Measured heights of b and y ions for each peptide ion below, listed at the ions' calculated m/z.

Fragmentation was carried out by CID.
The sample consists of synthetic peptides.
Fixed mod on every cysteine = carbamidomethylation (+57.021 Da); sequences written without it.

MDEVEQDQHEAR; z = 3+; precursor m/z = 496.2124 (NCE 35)
175.119, int 13 (y1+)
188.103, int 1 (y3++)
246.156, int 36 (y2+)
247.075, int 114 (b2+)
256.632, int 9 (y4++)
320.662, int 21 (y5++)
375.199, int 28 (y3+)
376.117, int 83 (b3+)
378.175, int 34 (y6++)
442.204, int 54 (y7++)
475.186, int 87 (b4+)
506.726, int 203 (y8++)
512.258, int 33 (y4+)
556.260, int 193 (y9++)
556.719, int 143 (b9++)
604.228, int 20 (b5+)
620.781, int 687 (y10++)
621.241, int 687 (b10++)
640.316, int 14 (y5+)
656.759, int 8 (b11++)
678.295, int 999 (y11++)
732.287, int 9 (b6+)
755.343, int 15 (y6+)
847.314, int 15 (b7+)
883.402, int 7 (y7+)
975.372, int 1 (b8+)
1012.444, int 4 (y8+)
1111.513, int 3 (y9+)
1112.431, int 2 (b9+)

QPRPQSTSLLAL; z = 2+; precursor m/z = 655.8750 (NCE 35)
203.139, int 16 (y2+)
226.119, int 10 (b2+)
316.223, int 16 (y3+)
382.220, int 12 (b3+)
398.209, int 8 (b7++)
429.307, int 13 (y4+)
479.272, int 18 (b4+)
498.267, int 76 (b9++)
516.339, int 39 (y5+)
543.319, int 39 (y10++)
554.809, int 295 (b10++)
590.328, int 999 (b11++)
591.846, int 24 (y11++)
607.331, int 32 (b5+)
617.387, int 11 (y6+)
694.363, int 11 (b6+)
704.419, int 5 (y7+)
795.411, int 22 (b7+)
832.477, int 2 (y8+)
882.443, int 11 (b8+)
929.530, int 9 (y9+)
995.527, int 33 (b9+)
1085.631, int 1 (y10+)
1108.611, int 26 (b10+)
1179.648, int 5 (b11+)

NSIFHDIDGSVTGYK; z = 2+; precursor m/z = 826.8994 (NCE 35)
310.176, int 37 (y2+)
315.166, int 223 (b3+)
356.187, int 4 (y7++)
367.198, int 100 (y3+)
414.206, int 3 (b7++)
462.235, int 42 (b4+)
468.245, int 221 (y4+)
470.243, int 1 (y9++)
500.230, int 2 (b9++)
527.756, int 7 (y10++)
543.746, int 8 (b10++)
567.314, int 74 (y5+)
593.280, int 10 (b11++)
596.286, int 551 (y11++)
599.294, int 228 (b5+)
643.804, int 24 (b12++)
654.346, int 83 (y6+)
669.820, int 683 (y12++)
672.315, int 21 (b13++)
711.367, int 950 (y7+)
714.321, int 301 (b6+)
726.362, int 412 (y13++)
753.847, int 26 (b14++)
769.878, int 235 (y14++)
826.394, int 1 (y8+)
827.405, int 2 (b7+)
939.478, int 471 (y9+)
942.432, int 599 (b8+)
999.453, int 46 (b9+)
1054.505, int 999 (y10+)
1086.485, int 41 (b10+)
1185.553, int 65 (b11+)
1191.564, int 890 (y11+)
1286.601, int 69 (b12+)
1338.632, int 586 (y12+)
1343.623, int 65 (b13+)
1451.717, int 13 (y13+)
1506.686, int 101 (b14+)
1538.749, int 1 (y14+)

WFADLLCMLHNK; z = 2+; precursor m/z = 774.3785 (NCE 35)
261.156, int 218 (y2+)
334.155, int 269 (b2+)
398.215, int 339 (y3+)
405.192, int 130 (b3+)
458.231, int 32 (y7++)
511.299, int 198 (y4+)
514.773, int 72 (y8++)
520.219, int 182 (b4+)
572.286, int 55 (y9++)
607.805, int 719 (y10++)
633.303, int 196 (b5+)
642.339, int 293 (y5+)
644.304, int 50 (b10++)
681.339, int 235 (y11++)
701.326, int 128 (b11++)
746.387, int 355 (b6+)
802.370, int 999 (y6+)
906.418, int 86 (b7+)
915.454, int 886 (y7+)
1028.538, int 491 (y8+)
1037.458, int 123 (b8+)
1143.565, int 450 (y9+)
1150.542, int 222 (b9+)
1214.602, int 977 (y10+)
1287.601, int 480 (b10+)
1361.670, int 58 (y11+)
1401.644, int 139 (b11+)

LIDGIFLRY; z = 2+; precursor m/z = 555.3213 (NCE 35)
182.081, int 62 (y1+)
227.175, int 226 (b2+)
338.182, int 164 (y2+)
342.202, int 111 (b3+)
356.213, int 1 (y5++)
384.724, int 1 (y6++)
399.224, int 190 (b4+)
442.237, int 23 (y7++)
451.266, int 357 (y3+)
464.784, int 341 (b8++)
498.779, int 15 (y8++)
512.308, int 281 (b5+)
598.335, int 800 (y4+)
659.376, int 84 (b6+)
711.419, int 69 (y5+)
768.440, int 190 (y6+)
772.460, int 70 (b7+)
883.467, int 999 (y7+)
928.561, int 175 (b8+)
996.551, int 21 (y8+)

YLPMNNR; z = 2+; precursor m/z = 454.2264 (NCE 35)
175.119, int 3 (y1+)
267.626, int 1 (y4++)
277.155, int 361 (b2+)
289.162, int 1 (y2+)
316.153, int 999 (y5++)
372.695, int 8 (y6++)
374.207, int 4 (b3+)
403.205, int 16 (y3+)
505.248, int 4 (b4+)
534.245, int 14 (y4+)
619.291, int 3 (b5+)
631.298, int 891 (y5+)
733.334, int 2 (b6+)
744.382, int 3 (y6+)

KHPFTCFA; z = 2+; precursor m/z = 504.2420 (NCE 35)
237.123, int 118 (y2+)
266.161, int 254 (b2+)
306.169, int 6 (b5++)
363.214, int 53 (b3+)
386.184, int 50 (b6++)
397.154, int 96 (y3+)
440.195, int 40 (y7++)
459.718, int 999 (b7++)
498.202, int 267 (y4+)
510.282, int 50 (b4+)
611.330, int 106 (b5+)
645.270, int 65 (y5+)
742.323, int 832 (y6+)
771.361, int 234 (b6+)
879.382, int 89 (y7+)
918.429, int 47 (b7+)

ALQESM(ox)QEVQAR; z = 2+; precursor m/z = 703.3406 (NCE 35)
246.156, int 242 (y2+)
313.187, int 107 (b3+)
374.215, int 848 (y3+)
442.230, int 159 (b4+)
473.283, int 513 (y4+)
529.262, int 83 (b5+)
547.251, int 13 (y9++)
602.326, int 879 (y5+)
611.280, int 999 (y10++)
667.822, int 72 (y11++)
676.297, int 144 (b6+)
730.384, int 330 (y6+)
804.356, int 151 (b7+)
877.420, int 265 (y7+)
933.398, int 309 (b8+)
964.452, int 672 (y8+)
1032.467, int 659 (b9+)
1093.494, int 562 (y9+)
1160.525, int 306 (b10+)
1221.553, int 52 (y10+)
1231.562, int 188 (b11+)

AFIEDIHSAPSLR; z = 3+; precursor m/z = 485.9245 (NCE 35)
175.119, int 2 (y1+)
188.121, int 1 (y3++)
219.113, int 418 (b2+)
236.648, int 32 (y4++)
272.166, int 1 (y5++)
288.203, int 9 (y2+)
315.682, int 1 (y6++)
332.197, int 89 (b3+)
375.235, int 15 (y3+)
384.212, int 45 (y7++)
413.708, int 304 (b7++)
440.754, int 333 (y8++)
457.224, int 7 (b8++)
461.239, int 25 (b4+)
472.288, int 150 (y4+)
492.743, int 24 (b9++)
498.267, int 94 (y9++)
541.269, int 1 (b10++)
543.325, int 13 (y5+)
562.788, int 702 (y10++)
576.266, int 70 (b5+)
619.330, int 999 (y11++)
630.357, int 44 (y6+)
641.327, int 1 (b12++)
689.350, int 7 (b6+)
692.865, int 125 (y12++)
767.416, int 20 (y7+)
826.409, int 1 (b7+)
880.500, int 2 (y8+)
913.441, int 1 (b8+)
984.479, int 10 (b9+)
995.527, int 1 (y9+)

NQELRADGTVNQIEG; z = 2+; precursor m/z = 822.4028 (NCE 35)
243.109, int 45 (b2+)
318.166, int 38 (y3+)
372.151, int 26 (b3+)
414.204, int 13 (b7++)
446.225, int 38 (y4+)
485.235, int 96 (b4+)
493.239, int 5 (b9++)
560.267, int 150 (y5+)
580.289, int 35 (y11++)
599.794, int 67 (b11++)
641.337, int 137 (b5+)
659.336, int 65 (y6+)
663.823, int 565 (b12++)
712.374, int 262 (b6+)
720.365, int 999 (b13++)
760.384, int 64 (y7+)
765.381, int 42 (y14++)
784.887, int 791 (b14++)
827.401, int 52 (b7+)
884.422, int 54 (b8+)
932.432, int 87 (y9+)
985.470, int 182 (b9+)
1003.469, int 72 (y10+)
1084.538, int 544 (b10+)
1159.570, int 80 (y11+)
1198.581, int 126 (b11+)
1272.654, int 27 (y12+)
1326.640, int 173 (b12+)
1401.697, int 60 (y13+)
1439.724, int 35 (b13+)

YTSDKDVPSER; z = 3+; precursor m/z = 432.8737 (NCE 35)
152.584, int 1 (y2++)
175.119, int 62 (y1+)
244.627, int 6 (y4++)
265.118, int 259 (b2+)
294.161, int 21 (y5++)
298.140, int 3 (b5++)
304.162, int 29 (y2+)
351.674, int 3 (y6++)
352.150, int 8 (b3+)
405.187, int 8 (b7++)
415.722, int 249 (y7++)
453.714, int 60 (b8++)
467.177, int 11 (b4+)
473.235, int 36 (y8++)
488.246, int 985 (y4+)
497.230, int 7 (b9++)
516.751, int 999 (y9++)
561.751, int 7 (b10++)
567.275, int 345 (y10++)
587.315, int 36 (y5+)
595.272, int 26 (b5+)
702.342, int 21 (y6+)
710.299, int 157 (b6+)
809.368, int 309 (b7+)
830.437, int 4 (y7+)
945.464, int 1 (y8+)
993.452, int 1 (b9+)

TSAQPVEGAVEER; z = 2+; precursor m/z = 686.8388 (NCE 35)
260.124, int 17 (b3+)
304.162, int 25 (y2+)
330.669, int 2 (y6++)
388.183, int 218 (b4+)
395.190, int 5 (y7++)
433.204, int 60 (y3+)
444.725, int 16 (y8++)
485.235, int 11 (b5+)
493.251, int 78 (y9++)
532.273, int 48 (y4+)
557.280, int 50 (y10++)
584.304, int 54 (b6+)
592.799, int 50 (y11++)
603.310, int 16 (y5+)
636.315, int 12 (y12++)
660.331, int 150 (y6+)
713.346, int 65 (b7+)
770.368, int 3 (b8+)
789.374, int 96 (y7+)
841.405, int 19 (b9+)
888.442, int 26 (y8+)
940.473, int 37 (b10+)
985.495, int 999 (y9+)
1069.516, int 20 (b11+)
1113.553, int 26 (y10+)
1184.591, int 9 (y11+)
1198.559, int 12 (b12+)

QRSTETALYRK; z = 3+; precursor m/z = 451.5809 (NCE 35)
143.087, int 9 (b2++)
147.113, int 37 (y1+)
152.111, int 1 (y2++)
233.642, int 49 (y3++)
237.127, int 10 (b4++)
285.167, int 41 (b2+)
290.184, int 425 (y4++)
301.648, int 83 (b5++)
303.214, int 149 (y2+)
325.703, int 290 (y5++)
352.172, int 200 (b6++)
372.199, int 29 (b3+)
376.227, int 635 (y6++)
387.691, int 115 (b7++)
444.233, int 29 (b8++)
466.277, int 999 (y3+)
473.247, int 96 (b4+)
491.272, int 18 (y8++)
525.764, int 21 (b9++)
534.788, int 63 (y9++)
579.361, int 995 (y4+)
602.289, int 546 (b5+)
603.815, int 308 (b10++)
612.838, int 192 (y10++)
650.398, int 443 (y5+)
703.337, int 202 (b6+)
751.446, int 138 (y6+)
774.374, int 328 (b7+)
880.489, int 6 (y7+)
887.458, int 28 (b8+)
981.536, int 1 (y8+)
1050.521, int 1 (b9+)
1068.568, int 1 (y9+)

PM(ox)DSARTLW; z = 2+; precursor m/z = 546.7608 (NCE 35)
205.097, int 175 (y1+)
245.095, int 244 (b2+)
288.169, int 13 (y4++)
318.181, int 49 (y2+)
323.687, int 7 (y5++)
337.650, int 105 (b6++)
360.122, int 165 (b3+)
367.203, int 11 (y6++)
388.174, int 231 (b7++)
419.229, int 24 (y3+)
424.717, int 30 (y7++)
444.716, int 966 (b8++)
447.154, int 133 (b4+)
498.234, int 86 (y8++)
518.192, int 128 (b5+)
575.330, int 93 (y4+)
646.367, int 158 (y5+)
674.293, int 100 (b6+)
733.399, int 290 (y6+)
775.340, int 118 (b7+)
848.426, int 999 (y7+)
888.424, int 434 (b8+)
995.461, int 221 (y8+)